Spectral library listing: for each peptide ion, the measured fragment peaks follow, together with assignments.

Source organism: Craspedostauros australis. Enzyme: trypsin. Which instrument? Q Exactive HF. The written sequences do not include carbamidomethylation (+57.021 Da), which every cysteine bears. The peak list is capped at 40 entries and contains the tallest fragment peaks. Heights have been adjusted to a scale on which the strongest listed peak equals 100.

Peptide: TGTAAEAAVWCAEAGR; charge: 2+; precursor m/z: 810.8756
129.102;32
159.077;41 (b2)
216.408;100
384.190;30 (b5-H2O)
503.768;25
663.282;43 (y6)
691.622;58
736.151;74
778.883;32
802.869;34
849.363;85 (y7)
851.372;44
906.503;43
948.430;76 (y8)
1019.463;63 (y9)
1090.500;43 (y10)
1091.502;61
1219.545;69 (y11)
1290.600;45 (y12)
1291.584;36
1479.014;29
How sure: 0.99